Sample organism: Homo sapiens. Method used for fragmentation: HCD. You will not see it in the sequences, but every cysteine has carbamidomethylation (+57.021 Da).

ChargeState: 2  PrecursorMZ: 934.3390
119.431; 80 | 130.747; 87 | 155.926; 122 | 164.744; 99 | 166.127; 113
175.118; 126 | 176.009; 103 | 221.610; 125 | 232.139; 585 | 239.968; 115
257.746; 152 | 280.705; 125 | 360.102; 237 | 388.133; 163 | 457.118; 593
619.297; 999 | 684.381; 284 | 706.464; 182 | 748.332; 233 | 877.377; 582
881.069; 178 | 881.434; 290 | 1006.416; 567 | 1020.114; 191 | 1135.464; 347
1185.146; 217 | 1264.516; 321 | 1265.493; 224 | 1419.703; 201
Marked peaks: {"619.297": "y6", "457.118": "b4-H2O", "232.139": "y2", "877.377": "y8", "1006.416": "y9", "1135.464": "y10", "1264.516": "y11", "360.102": "b3", "748.332": "y7", "388.133": "int. EEE", "175.118": "y1"}
Shortlist: {"EDDDEEEEEEGGSWGR": "confident, 99%"}
Modifications: none
Chemical formula: C73H102N20O38
Calculated mass: 1866.6664 Da
Intensity explained: 62%
Bond coverage: 9 of 15
Species: Homo sapiens